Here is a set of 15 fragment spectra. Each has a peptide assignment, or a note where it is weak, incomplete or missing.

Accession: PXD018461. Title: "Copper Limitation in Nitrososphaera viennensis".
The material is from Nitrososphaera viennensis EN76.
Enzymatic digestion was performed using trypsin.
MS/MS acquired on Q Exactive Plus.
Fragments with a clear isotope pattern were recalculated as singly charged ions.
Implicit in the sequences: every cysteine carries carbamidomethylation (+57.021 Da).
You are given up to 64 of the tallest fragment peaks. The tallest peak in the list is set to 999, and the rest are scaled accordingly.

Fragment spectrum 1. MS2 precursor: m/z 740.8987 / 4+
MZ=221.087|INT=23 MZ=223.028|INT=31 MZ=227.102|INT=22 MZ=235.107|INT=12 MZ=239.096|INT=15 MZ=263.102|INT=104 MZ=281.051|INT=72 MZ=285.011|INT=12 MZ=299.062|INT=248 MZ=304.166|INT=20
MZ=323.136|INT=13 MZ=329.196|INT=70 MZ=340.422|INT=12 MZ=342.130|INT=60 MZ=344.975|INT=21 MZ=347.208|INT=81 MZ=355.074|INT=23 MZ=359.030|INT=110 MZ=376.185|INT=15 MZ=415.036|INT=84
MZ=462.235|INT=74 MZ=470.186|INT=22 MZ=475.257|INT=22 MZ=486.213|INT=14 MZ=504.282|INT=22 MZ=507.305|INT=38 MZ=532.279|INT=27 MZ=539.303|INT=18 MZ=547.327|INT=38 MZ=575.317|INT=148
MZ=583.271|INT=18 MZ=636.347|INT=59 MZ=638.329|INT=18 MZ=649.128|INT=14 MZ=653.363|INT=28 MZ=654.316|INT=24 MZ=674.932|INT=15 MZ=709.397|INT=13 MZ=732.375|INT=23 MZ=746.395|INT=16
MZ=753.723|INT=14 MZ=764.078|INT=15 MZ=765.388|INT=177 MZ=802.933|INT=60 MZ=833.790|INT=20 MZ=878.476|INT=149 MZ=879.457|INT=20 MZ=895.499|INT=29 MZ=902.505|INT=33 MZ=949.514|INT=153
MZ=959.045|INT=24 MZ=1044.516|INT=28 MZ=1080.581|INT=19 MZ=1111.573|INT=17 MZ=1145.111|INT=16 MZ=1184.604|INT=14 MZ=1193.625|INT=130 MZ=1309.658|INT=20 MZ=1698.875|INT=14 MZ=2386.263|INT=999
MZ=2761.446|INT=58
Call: EILHTAGRVEVGQTPHEVLVETRAYR, probability 0.55
Explained peaks: 475.257: b_4-H2O | 504.282: y_8^2+ | 746.395: b_14^2+ | 878.476: b_8 | 1111.573: y_19-NH3^2+ | 1698.875: y_14

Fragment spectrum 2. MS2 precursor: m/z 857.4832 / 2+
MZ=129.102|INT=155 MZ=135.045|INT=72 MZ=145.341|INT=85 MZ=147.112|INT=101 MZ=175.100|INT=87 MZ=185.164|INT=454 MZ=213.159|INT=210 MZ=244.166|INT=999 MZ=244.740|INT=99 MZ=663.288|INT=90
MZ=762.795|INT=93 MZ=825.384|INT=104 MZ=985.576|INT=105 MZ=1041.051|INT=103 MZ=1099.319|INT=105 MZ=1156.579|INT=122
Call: LVTGMNLEQAKATLPK, probability 0.90
Explained peaks: 129.102: y_1-H2O | 147.112: y_1 | 185.164: a_2 | 213.159: b_2 | 244.166: y_2 | 985.576: y_9

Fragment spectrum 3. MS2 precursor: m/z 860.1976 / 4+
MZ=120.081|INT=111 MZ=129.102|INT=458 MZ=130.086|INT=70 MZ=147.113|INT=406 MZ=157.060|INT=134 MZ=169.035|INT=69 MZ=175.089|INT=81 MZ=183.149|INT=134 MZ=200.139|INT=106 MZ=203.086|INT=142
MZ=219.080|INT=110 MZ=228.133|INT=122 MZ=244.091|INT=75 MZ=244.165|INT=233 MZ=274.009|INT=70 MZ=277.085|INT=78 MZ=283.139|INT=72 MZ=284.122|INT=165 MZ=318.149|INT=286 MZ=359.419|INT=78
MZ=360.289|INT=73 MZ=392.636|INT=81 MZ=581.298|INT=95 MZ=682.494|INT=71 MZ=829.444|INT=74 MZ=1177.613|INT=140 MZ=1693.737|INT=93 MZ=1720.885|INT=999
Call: no confident match

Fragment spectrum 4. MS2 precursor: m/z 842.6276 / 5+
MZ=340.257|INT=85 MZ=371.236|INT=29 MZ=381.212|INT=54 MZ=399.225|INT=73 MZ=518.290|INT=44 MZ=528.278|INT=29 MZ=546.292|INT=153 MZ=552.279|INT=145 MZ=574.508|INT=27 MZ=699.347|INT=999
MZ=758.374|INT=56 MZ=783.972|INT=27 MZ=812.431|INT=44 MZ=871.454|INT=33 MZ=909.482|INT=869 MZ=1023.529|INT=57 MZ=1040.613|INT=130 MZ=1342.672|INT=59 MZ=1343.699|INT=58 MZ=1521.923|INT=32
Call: LIIPTSIFPDPNGHDLFVTEHEGHTVTAFNPLFETFR, probability 0.60
Explained peaks: 340.257: b_3 | 399.225: int. IPTS | 546.292: int. PTSIF | 552.279: y_4 | 699.347: y_5 | 812.431: y_6 | 909.482: y_7 | 1023.529: y_8 | 1342.672: y_11

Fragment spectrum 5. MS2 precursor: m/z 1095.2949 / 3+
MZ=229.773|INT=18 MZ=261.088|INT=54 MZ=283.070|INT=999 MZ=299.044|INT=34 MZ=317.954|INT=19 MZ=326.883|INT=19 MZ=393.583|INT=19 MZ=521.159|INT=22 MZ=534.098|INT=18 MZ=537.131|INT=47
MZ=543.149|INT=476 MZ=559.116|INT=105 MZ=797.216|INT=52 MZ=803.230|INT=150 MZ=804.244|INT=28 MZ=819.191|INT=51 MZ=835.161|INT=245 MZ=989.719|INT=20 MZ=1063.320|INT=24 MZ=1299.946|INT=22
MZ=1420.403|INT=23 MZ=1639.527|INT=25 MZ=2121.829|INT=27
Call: no confident match

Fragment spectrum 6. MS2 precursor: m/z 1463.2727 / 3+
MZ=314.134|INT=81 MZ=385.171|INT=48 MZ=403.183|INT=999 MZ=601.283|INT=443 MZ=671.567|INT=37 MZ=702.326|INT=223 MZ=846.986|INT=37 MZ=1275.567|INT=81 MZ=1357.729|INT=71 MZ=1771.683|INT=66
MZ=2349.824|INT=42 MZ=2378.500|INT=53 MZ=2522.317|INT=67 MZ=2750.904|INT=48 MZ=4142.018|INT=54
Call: VSGYCDECGEWSDLLQYDEGTFICEVCRGEATPTPESA, probability 0.60
Explained peaks: 314.134: int. PES | 385.171: y_4-H2O | 403.183: y_4 | 601.283: y_6 | 702.326: y_7 | 1275.567: y_12 | 1771.683: b_15

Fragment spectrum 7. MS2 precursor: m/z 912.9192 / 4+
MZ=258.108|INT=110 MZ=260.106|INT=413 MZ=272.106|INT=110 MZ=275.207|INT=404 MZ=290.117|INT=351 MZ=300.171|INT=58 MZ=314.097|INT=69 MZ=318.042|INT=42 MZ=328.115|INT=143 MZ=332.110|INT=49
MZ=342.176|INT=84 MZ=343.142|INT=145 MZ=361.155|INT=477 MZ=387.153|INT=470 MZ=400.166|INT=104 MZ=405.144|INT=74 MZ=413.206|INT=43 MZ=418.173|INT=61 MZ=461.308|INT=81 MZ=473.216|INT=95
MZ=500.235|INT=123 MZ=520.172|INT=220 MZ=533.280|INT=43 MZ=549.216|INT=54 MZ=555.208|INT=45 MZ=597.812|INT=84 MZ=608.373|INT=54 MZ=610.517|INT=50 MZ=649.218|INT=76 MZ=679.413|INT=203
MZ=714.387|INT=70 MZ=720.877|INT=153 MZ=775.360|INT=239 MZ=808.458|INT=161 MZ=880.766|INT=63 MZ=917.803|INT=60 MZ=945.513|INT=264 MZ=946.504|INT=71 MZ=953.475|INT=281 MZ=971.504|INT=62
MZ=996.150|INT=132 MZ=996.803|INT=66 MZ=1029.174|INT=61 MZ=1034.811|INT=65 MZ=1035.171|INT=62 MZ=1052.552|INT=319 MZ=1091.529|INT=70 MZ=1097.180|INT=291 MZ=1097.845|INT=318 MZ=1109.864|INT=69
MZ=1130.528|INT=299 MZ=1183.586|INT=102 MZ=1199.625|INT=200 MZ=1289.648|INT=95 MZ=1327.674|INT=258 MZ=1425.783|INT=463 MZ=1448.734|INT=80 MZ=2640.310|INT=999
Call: not identified

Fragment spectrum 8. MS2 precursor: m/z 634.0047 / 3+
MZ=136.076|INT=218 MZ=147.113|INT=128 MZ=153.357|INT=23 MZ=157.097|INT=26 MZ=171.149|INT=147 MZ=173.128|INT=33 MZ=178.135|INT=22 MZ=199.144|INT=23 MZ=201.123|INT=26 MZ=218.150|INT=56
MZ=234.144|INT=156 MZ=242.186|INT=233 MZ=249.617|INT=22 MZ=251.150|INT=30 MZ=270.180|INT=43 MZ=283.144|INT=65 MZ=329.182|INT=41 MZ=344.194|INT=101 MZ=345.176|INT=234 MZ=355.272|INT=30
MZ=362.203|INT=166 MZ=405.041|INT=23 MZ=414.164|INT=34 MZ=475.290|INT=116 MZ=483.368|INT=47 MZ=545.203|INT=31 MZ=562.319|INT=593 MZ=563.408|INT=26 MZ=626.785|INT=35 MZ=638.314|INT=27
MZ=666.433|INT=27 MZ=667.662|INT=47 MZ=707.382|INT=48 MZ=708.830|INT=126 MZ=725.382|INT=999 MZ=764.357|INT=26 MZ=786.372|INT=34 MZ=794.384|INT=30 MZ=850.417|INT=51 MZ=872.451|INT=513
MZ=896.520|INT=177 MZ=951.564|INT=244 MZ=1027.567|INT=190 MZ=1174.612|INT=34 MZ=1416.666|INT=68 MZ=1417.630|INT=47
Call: LKLKPSDNMFYSLQSK as its M+1 isotope, probability 0.90
Explained peaks: 136.076: immonium Y | 147.113: y_1 | 173.128: int. SL-CO | 201.123: int. SL | 234.144: y_2 | 242.186: b_2 | 329.182: int. SLQ | 344.194: y_3-H2O | 345.176: y_3-NH3 | 355.272: b_3 | 362.203: y_3 | 414.164: int. PSDN | 475.290: y_4 | 483.368: b_4 | 545.203: int. PSDNM | 562.319: y_5 | 707.382: y_6-H2O | 708.830: y_12^2+ | 725.382: y_6 | 764.357: y_13-NH3^2+ | 872.451: y_7 | 896.520: b_8 | 1027.567: b_9 | 1174.612: b_10 | 1416.666: y_12

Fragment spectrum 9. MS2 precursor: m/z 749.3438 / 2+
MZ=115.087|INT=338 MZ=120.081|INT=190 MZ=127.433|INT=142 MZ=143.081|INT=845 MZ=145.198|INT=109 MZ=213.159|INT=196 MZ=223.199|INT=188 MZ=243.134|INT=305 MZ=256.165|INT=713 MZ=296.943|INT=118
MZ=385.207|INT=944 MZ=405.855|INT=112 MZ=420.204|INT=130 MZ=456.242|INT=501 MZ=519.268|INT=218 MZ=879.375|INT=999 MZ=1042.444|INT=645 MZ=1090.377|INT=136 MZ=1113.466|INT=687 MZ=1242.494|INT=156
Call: no confident match

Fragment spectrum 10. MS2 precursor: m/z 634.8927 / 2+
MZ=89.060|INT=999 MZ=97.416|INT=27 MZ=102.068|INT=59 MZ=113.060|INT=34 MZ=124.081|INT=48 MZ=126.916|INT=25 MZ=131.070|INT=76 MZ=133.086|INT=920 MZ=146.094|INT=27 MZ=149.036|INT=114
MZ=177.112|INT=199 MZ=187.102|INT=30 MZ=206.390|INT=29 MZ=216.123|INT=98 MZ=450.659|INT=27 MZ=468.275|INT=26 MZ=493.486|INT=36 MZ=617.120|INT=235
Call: unassigned

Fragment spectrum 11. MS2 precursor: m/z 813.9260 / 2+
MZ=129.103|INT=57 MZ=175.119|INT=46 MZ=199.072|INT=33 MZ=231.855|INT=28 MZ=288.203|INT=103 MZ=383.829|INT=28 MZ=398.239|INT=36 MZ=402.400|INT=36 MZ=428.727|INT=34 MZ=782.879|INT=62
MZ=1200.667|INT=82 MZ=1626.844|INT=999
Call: (-17.03)-QISDKQEELERLR, probability 0.90
Explained peaks: 175.119: y_1 | 288.203: y_2 | 1200.667: y_9 | 1626.844: precursor

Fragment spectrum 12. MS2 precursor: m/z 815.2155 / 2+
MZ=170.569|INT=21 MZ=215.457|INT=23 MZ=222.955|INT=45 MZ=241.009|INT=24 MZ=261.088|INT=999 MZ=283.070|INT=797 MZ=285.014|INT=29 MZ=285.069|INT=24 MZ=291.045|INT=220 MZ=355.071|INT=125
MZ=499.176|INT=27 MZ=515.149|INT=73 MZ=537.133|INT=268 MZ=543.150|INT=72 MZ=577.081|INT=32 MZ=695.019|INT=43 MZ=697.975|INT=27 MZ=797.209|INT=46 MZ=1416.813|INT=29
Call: none found

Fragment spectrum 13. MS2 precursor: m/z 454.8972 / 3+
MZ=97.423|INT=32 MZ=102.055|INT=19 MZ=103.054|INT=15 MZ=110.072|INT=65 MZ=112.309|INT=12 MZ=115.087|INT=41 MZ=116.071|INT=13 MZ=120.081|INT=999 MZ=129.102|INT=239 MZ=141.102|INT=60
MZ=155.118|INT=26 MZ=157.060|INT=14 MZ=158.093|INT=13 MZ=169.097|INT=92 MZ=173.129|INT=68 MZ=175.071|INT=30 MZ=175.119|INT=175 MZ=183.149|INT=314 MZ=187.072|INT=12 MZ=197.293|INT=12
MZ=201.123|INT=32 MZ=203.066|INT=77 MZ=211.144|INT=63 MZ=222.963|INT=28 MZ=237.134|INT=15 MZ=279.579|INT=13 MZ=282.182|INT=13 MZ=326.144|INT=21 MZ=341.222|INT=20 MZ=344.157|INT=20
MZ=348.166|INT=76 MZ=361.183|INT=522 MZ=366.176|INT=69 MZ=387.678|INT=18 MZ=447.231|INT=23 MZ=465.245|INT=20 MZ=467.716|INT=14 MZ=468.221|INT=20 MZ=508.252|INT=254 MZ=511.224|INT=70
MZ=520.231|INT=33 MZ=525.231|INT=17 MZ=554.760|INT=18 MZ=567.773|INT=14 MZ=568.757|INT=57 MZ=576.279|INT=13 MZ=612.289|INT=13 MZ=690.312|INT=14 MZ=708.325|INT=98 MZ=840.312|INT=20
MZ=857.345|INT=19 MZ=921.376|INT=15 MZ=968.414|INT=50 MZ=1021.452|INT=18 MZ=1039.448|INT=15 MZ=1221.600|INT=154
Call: unidentified

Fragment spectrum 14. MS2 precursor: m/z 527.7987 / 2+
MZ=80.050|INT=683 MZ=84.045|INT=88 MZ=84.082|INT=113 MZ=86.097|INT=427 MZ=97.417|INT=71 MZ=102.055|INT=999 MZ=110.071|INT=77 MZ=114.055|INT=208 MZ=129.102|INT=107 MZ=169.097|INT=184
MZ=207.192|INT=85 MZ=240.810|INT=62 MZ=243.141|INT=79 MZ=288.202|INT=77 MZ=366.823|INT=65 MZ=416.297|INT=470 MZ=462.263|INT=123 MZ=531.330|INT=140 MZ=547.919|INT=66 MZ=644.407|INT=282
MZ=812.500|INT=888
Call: unknown

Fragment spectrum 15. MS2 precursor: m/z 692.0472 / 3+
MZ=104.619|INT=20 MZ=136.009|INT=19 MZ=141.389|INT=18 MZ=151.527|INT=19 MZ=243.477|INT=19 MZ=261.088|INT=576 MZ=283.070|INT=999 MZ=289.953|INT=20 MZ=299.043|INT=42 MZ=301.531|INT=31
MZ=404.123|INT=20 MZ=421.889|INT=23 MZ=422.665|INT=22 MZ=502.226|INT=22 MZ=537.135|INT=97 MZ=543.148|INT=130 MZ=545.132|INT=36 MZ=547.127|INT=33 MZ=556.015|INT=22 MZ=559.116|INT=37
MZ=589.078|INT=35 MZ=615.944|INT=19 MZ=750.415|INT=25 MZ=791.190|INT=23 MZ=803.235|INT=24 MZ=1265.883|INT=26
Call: no confident match